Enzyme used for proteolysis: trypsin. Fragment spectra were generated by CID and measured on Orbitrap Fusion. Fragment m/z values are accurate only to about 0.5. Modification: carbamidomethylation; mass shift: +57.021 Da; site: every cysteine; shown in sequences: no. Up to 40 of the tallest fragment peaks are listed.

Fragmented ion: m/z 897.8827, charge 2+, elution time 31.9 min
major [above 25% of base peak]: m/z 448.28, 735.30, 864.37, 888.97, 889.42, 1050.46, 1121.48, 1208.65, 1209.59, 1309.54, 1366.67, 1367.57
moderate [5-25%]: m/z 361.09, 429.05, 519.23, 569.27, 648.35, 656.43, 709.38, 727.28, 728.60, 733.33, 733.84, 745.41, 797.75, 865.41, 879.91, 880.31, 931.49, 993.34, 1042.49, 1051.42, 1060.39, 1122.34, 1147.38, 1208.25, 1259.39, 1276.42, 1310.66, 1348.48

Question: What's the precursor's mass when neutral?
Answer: The calculation (m/z − 1.00728) × 2 returns 1793.751 Da.

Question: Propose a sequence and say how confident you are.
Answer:
* AEEVGTSAGEESEASGER, confident

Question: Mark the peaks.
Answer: 1050.46 y10, 1366.67 y14, 1121.48 y11, 888.97 parent-H2O^2+, 864.37 y8, 1367.57 y14 iso1, 735.30 y7, 448.28 y4, 1208.65 y12, 1309.54 y13, 519.23 y5, 1122.34 y11 iso1, 1051.42 y10 iso1, 648.35 y6, 727.28 b8-H2O, 1276.42 b13, 569.27 b6-H2O, 931.49 b10, 745.41 b8, 733.33 y15^2+, 1060.39 b11, 1042.49 b11-H2O, 993.34 y9, 656.43 b7-H2O, 865.41 y8 iso1, 1310.66 y13 iso1, 1348.48 y14-H2O, 361.09 y3, 1147.38 b12

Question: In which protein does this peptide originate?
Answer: Uncharacterized protein (AB1Y20_016704, A0AB34IEB5), residues 134 to 151 (other genes whose proteins hold it: 1).

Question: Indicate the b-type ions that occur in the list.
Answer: b8, b10, b11, b12 and b13.

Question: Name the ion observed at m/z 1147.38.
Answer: The ion observed at m/z 1147.38 is b12. It represents the first 12 residues (AEEVGTSAGEES), charge 1+.